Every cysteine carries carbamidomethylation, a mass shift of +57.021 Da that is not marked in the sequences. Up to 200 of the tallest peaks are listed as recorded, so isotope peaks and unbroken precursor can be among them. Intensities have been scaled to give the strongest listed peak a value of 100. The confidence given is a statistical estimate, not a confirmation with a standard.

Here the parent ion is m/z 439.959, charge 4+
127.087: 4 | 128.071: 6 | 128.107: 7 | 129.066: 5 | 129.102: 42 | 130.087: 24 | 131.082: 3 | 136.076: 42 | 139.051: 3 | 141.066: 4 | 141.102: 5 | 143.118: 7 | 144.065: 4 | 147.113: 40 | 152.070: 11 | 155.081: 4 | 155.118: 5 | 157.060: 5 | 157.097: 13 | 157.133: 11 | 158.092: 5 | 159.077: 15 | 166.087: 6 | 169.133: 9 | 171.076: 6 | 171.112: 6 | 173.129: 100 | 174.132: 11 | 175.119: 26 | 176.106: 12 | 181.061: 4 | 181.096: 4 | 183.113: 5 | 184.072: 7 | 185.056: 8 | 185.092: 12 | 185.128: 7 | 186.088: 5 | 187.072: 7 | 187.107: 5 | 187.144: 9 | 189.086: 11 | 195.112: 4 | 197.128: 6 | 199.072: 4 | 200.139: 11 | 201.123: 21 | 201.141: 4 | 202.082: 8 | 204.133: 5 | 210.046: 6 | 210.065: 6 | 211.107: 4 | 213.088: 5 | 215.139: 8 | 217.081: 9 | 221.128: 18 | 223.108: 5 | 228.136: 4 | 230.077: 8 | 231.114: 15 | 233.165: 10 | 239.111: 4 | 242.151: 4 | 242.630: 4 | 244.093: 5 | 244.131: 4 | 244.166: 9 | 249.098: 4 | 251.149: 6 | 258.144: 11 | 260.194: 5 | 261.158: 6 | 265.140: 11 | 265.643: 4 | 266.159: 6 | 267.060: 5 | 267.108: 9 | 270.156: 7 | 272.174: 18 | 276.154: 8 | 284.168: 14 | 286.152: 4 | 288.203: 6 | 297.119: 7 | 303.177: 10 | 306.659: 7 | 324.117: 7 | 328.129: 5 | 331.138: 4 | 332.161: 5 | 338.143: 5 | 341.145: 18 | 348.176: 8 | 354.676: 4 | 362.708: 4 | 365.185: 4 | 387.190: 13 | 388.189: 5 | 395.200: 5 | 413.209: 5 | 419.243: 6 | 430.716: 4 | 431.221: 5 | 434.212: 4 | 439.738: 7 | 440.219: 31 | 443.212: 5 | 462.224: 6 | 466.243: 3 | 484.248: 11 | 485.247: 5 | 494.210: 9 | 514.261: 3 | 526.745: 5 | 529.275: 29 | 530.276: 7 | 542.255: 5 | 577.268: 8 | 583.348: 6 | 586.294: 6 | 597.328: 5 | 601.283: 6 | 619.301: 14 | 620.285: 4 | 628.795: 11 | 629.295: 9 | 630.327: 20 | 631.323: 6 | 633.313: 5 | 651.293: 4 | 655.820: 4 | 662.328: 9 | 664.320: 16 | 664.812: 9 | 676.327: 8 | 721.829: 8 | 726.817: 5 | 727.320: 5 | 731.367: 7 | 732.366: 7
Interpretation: SLNDANDRLSEHEEK
Confidence in the match: 0.99
Alternatives: none
Formula: C70H113N23O30
Calculated mass: 1755.8024 Da
Intensity explained: 27%
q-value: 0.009
Protein match: Myosin-1 (myo-1, P02567)
Neutral mass: 1755.807 Da
Order not fixed by the main ion series: S1-L2, N6-D7, R8-E11, H12-E13
Interpreted peaks:
173.129: a2
129.102: y1-18
147.113: y1
130.087: y1-17
201.123: b2
664.320: y11(2+)
387.190: y3-18
258.144: y2-18
174.132: a2 isotope
628.795: y10(2+)
629.295: y10(2+) isotope
276.154: y2
721.829: y12(2+)
388.189: y3-18 isotope
542.255: y4
443.212: y11(3+)
183.113: b2-18
620.285: y10-17(2+)
514.261: y8(2+)

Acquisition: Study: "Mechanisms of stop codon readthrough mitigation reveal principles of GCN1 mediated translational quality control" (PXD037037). The study's record names Caenorhabditis elegans and Homo sapiens. Proteins were subjected to digestion with trypsin. MS/MS on Q Exactive HF, fragmentation by HCD.